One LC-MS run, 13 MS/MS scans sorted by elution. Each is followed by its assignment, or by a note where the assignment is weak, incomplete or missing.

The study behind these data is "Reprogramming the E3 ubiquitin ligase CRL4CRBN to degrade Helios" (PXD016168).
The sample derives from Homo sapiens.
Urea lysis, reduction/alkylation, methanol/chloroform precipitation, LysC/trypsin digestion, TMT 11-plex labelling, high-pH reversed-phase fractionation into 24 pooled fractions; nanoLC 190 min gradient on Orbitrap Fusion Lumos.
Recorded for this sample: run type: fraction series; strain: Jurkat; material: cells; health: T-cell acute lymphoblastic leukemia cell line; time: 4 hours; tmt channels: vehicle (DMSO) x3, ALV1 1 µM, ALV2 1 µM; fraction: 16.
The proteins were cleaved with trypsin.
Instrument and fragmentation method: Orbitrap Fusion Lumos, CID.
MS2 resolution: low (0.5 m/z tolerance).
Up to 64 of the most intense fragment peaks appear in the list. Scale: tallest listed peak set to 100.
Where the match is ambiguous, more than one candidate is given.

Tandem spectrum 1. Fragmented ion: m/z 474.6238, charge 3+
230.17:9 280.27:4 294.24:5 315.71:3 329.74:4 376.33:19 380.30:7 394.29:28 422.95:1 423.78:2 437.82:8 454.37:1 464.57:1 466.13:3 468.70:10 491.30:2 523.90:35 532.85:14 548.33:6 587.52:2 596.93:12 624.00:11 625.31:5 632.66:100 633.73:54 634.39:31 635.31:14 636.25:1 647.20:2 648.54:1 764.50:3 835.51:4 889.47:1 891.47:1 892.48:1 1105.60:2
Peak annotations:
mz,ion
294.24,b1^2
329.74,b2^2
376.33,y1
394.29,b3^2
437.82,b4^2
468.70,parent-18^3
491.30,y2
523.90,b6^2
548.33,y3
587.52,b1
764.50,y5
835.51,y6
Rank 1: [+229.1629]-K[+229.1629]AESGDK[+229.1629] [0.99]
Modified residues: a TMT 6/10/11-plex tag on the N-terminus, a TMT 6/10/11-plex tag on K1 and a TMT 6/10/11-plex tag on K7 | Formula: C53[13C]12H111N12[15N]3O19 | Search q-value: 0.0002 | Order not shown by the fragments: none

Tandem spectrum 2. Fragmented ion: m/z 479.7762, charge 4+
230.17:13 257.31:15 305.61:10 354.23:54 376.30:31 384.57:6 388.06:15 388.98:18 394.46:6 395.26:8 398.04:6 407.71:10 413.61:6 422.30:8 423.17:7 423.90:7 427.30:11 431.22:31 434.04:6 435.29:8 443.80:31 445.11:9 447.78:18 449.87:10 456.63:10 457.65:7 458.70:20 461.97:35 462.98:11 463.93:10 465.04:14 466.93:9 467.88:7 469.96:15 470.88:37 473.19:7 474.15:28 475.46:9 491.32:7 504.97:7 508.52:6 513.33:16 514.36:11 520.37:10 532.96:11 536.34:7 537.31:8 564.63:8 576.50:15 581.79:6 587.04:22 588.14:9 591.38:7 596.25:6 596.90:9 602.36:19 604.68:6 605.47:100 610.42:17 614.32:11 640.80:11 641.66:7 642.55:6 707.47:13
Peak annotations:
mz,ion
257.31,y2^2
354.23,y4^2
376.30,y1
513.33,y2
532.96,y5^2
576.50,y6^2
602.36,b3
605.47,b6^2
610.42,y3
707.47,y4
Rank 1: [+229.1629]-EDQYSK[+229.1629]PPHK[+229.1629] [0.98]
Modified residues: a TMT 6/10/11-plex tag on the N-terminus, a TMT 6/10/11-plex tag on K6 and a TMT 6/10/11-plex tag on K10 | Formula: C78[13C]12H141N18[15N]3O24 | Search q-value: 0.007 | Order not shown by the fragments: E1-Q3

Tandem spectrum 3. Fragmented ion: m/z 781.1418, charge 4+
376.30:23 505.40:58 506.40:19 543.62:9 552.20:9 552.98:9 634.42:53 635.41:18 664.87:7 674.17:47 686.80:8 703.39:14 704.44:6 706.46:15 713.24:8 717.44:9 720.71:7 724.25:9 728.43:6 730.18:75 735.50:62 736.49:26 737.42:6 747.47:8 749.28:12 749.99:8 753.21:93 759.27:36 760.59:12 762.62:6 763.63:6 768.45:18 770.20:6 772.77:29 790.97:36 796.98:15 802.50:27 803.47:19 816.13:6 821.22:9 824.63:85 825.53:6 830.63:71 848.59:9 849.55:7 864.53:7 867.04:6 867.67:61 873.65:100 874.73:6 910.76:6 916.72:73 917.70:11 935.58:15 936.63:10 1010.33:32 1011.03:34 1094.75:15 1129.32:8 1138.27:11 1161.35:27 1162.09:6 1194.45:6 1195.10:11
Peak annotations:
mz,ion
376.30,y1
505.40,y2
506.40,y2 iso1
634.42,y3
635.41,y3 iso1
703.39,b4
704.44,b4 iso1
735.50,y4
736.49,y4 iso1
760.59,y12^2
802.50,b5
848.59,y5
935.58,y6
936.63,y6 iso1
1010.33,b17^2
Rank 1: [+229.1629]-TENEVPSPASSHHSSNQPASLTEEK[+229.1629] [0.99]
Modified residues: a TMT 6/10/11-plex tag on the N-terminus and a TMT 6/10/11-plex tag on K25 | Formula: C125[13C]8H211N35[15N]2O49 | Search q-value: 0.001 | Order not shown by the fragments: T1-E4, P6-H13, S14-Q17, P18-A19

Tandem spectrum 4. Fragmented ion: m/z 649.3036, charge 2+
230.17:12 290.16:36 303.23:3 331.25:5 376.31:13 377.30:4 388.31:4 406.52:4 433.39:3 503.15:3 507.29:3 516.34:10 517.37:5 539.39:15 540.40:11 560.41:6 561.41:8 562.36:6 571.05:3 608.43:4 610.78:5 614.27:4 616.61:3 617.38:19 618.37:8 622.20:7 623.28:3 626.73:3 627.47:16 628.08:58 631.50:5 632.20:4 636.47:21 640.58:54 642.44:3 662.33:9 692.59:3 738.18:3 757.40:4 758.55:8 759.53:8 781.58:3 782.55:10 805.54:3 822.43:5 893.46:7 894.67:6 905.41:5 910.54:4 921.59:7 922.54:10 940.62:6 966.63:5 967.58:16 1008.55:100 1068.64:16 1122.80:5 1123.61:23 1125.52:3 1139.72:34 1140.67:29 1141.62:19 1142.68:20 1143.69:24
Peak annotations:
mz,ion
290.16,y2
388.31,y3-17
507.29,b2
608.43,a3
636.47,b3
640.58,parent-18^2
662.33,y5
805.54,b4-17
822.43,b4
893.46,b5
905.41,y7
1008.55,b6
1123.61,b7
Rank 1: [+229.1629]-YNEWADDR [0.98]
Modified residues: a TMT 6/10/11-plex tag on the N-terminus | Formula: C54[13C]4H81N14[15N]O19 | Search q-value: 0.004 | Order not shown by the fragments: none

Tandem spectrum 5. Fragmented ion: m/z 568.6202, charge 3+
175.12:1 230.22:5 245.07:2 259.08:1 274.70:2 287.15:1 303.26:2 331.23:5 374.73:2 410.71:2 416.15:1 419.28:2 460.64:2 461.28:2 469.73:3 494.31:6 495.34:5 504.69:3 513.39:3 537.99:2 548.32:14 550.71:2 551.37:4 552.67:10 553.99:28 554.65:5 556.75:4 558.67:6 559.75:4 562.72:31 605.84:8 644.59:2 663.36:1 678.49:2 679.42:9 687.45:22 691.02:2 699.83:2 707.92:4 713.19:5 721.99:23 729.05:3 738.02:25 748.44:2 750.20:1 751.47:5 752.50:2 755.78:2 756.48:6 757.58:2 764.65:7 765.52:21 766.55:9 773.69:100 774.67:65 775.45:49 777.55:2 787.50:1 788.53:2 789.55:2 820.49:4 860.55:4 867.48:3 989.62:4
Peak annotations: nothing assigned
Rank 1: not identified

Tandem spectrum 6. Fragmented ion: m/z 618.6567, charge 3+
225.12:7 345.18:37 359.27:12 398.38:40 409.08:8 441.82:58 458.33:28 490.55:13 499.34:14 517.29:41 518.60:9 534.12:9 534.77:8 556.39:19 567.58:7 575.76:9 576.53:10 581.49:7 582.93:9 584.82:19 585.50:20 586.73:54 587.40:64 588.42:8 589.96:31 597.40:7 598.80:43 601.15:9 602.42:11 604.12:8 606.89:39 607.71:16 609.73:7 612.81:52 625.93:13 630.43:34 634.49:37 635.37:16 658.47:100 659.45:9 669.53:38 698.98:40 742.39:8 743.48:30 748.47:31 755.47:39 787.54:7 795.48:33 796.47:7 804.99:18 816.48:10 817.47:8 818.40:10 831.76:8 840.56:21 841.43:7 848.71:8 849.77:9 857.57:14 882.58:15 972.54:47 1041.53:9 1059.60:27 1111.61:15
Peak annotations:
mz,ion
359.27,y1-17
458.33,b2
576.53,b8^2
587.40,b3
588.42,b3 iso1
612.81,parent-18^3
634.49,y9^2
698.98,y10^2
Rank 1: [+229.1629]-LDEDDSC[+57.0215]SLLTK[+229.1629] [0.80]

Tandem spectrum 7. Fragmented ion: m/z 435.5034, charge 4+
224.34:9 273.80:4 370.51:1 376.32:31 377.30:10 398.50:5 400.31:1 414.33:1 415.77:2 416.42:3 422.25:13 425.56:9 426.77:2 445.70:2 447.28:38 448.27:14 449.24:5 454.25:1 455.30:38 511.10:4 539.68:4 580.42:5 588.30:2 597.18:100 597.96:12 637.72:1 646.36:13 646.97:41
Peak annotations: nothing assigned
Rank 1: not identified

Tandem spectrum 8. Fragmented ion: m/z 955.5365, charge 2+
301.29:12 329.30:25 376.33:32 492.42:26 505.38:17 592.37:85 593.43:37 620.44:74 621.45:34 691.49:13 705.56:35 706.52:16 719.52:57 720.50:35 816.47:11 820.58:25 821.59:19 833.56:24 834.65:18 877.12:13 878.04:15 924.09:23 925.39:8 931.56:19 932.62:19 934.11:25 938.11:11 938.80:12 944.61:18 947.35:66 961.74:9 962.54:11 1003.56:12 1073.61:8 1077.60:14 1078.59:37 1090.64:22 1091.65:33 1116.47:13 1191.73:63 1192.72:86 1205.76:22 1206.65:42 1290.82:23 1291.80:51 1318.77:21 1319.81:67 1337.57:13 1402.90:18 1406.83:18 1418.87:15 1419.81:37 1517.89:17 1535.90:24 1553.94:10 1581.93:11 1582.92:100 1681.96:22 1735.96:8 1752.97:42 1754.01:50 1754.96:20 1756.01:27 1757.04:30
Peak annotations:
mz,ion
301.29,a1
329.30,b1
376.33,y1
492.42,b2
505.38,y2
592.37,y3 or a3
620.44,b3
621.45,b3 iso1
691.49,a4
705.56,y4
706.52,y4 iso1
719.52,b4
720.50,b4 iso1
816.47,y5-17
820.58,b5
833.56,y5
931.56,b6-18
944.61,y6-17
961.74,y6
1073.61,y7-17
1077.60,b7
1090.64,y7
1191.73,y8
1205.76,b8
1290.82,y9
1318.77,b9
1418.87,y10
1517.89,b11-17
1581.93,y11
Rank 1: [+229.1629]-VYQVTEQQISEK[+229.1629] [0.99]
Modified residues: a TMT 6/10/11-plex tag on the N-terminus and a TMT 6/10/11-plex tag on K12 | Formula: C79[13C]8H142N18[15N]2O27 | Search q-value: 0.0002 | Order not shown by the fragments: none

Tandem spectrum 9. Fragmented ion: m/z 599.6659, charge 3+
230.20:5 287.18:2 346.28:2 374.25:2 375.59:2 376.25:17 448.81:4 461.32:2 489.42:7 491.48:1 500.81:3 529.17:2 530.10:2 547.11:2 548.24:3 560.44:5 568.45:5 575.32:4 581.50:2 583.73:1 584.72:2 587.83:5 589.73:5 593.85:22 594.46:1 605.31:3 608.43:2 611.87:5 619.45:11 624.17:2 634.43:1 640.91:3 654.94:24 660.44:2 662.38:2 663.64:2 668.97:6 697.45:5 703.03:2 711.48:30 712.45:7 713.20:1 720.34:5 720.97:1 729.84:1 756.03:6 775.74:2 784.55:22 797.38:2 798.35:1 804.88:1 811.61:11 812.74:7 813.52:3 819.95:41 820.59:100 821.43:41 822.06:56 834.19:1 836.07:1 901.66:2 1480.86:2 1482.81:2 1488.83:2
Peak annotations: nothing assigned
Rank 1: no peptide assigned

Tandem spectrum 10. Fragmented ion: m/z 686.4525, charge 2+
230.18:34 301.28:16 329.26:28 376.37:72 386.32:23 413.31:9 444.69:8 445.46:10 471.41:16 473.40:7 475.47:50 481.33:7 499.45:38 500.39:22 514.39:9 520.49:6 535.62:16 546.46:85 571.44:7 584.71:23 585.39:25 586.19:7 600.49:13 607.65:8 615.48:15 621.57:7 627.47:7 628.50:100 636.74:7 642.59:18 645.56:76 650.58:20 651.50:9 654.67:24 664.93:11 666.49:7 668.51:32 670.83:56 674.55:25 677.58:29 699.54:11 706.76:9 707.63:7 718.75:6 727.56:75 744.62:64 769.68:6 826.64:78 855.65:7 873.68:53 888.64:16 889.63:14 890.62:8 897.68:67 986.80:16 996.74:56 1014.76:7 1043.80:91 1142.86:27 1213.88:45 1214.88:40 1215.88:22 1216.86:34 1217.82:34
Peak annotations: nothing assigned
Rank 1: no confident match

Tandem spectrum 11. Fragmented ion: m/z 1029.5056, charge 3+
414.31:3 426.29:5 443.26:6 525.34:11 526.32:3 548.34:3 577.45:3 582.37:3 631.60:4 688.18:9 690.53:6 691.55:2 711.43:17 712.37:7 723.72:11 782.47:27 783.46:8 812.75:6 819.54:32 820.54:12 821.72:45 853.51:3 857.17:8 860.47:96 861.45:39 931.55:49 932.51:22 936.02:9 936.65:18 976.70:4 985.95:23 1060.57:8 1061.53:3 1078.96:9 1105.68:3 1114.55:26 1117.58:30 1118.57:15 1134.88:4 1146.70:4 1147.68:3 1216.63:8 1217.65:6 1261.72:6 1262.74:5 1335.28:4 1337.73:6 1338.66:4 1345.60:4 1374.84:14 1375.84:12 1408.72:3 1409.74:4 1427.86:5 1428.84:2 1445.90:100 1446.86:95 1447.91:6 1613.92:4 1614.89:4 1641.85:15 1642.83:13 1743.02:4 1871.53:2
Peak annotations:
mz,ion
414.31,b2
548.34,y4
577.45,b3
688.18,b10^2
690.53,b4
691.55,b4 iso1
723.72,b11^2
819.54,b5
820.54,b5 iso1
821.72,y15^2
857.17,y16^2
860.47,y7
861.45,y7 iso1
931.55,y8
932.51,y8 iso1
936.02,b15^2
976.70,b16-18^2
985.95,b16^2
1060.57,y9
1061.53,y9 iso1
1078.96,b18^2
1114.55,b19^2
1117.58,y10
1118.57,y10 iso1
1134.88,y21^2
1146.70,b8
1147.68,b8 iso1
1216.63,y11
1217.65,y11 iso1
1261.72,b9
1262.74,b9 iso1
1345.60,y12
1374.84,b10
1375.84,b10 iso1
1427.86,b11-18
1428.84,b11-18 iso1
1445.90,b11
1446.86,b11 iso1
1613.92,b13
1614.89,b13 iso1
1641.85,y15
1642.83,y15 iso1
Rank 1: [+229.1629]-ALYLEPTEDLAPAQEVGEAPSQEDER [0.99]
Modified residues: a TMT 6/10/11-plex tag on the N-terminus | Formula: C130[13C]4H209N32[15N]O50 | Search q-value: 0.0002 | Order not shown by the fragments: A1-L2, P6-E8, P12-A13, P20-Q22, E23-R26

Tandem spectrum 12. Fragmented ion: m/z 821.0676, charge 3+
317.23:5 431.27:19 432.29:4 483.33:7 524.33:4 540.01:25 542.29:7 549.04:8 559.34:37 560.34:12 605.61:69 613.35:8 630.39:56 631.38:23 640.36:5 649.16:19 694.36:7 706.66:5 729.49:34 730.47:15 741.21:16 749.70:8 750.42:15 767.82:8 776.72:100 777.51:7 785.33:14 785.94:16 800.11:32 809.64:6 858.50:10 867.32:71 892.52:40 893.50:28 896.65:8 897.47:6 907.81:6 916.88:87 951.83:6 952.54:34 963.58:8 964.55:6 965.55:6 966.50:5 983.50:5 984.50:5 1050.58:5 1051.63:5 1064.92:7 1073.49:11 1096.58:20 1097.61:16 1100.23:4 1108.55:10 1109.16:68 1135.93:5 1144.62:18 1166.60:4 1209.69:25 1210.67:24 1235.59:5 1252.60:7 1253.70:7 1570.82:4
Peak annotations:
mz,ion
317.23,y3
431.27,y4
432.29,y4 iso1
542.29,y5-17
549.04,b8^2
559.34,y5
560.34,y5 iso1
605.61,b9^2
613.35,y6-17
630.39,y6
631.38,y6 iso1
649.16,b10^2
706.66,b11^2
729.49,y7
730.47,y7 iso1
749.70,b12^2
776.72,b13-18^2
785.33,b13^2
867.32,b14^2
892.52,y8
893.50,y8 iso1
896.65,b6
897.47,b6 iso1
916.88,b15^2
963.58,y9
983.50,b7
1050.58,y10
1073.49,b18^2
1096.58,b8
1097.61,b8 iso1
1108.55,b19^2
1209.69,b9
1210.67,b9 iso1
1235.59,y12-17
1252.60,y12
Rank 1: [+229.1629]-GEMDSFSLISDSAYVAQNAAR [0.99]
Modified residues: a TMT 6/10/11-plex tag on the N-terminus | Formula: C102[13C]4H166N27[15N]O37S | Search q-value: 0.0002 | Order not shown by the fragments: G1-F6, A20-R21

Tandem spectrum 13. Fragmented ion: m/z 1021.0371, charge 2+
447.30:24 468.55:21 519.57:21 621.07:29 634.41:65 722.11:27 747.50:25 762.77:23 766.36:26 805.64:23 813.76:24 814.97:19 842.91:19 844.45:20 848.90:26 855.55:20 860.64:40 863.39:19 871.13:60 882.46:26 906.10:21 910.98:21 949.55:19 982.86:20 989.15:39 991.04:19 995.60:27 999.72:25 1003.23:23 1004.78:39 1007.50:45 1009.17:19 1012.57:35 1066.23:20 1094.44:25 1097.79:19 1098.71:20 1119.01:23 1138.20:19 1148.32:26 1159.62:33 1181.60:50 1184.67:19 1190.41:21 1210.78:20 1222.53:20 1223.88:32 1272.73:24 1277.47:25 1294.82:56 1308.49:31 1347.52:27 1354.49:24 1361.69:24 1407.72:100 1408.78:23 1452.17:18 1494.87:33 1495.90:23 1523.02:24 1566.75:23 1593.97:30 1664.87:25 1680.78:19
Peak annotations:
mz,ion
634.41,b4
747.50,b5
860.64,b6
882.46,y8
995.60,y9
1159.62,b9
1181.60,y11
1294.82,y12
1407.72,y13
1408.78,y13 iso1
1593.97,y15 or b13
1664.87,y16
Rank 1: [+229.1629]-FAADIISVLAMTMSGER [0.99]
Modified residues: a TMT 6/10/11-plex tag on the N-terminus | Formula: C86[13C]4H150N21[15N]O27S2 | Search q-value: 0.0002 | Order not shown by the fragments: A2-D4, S7-V8, A10-R17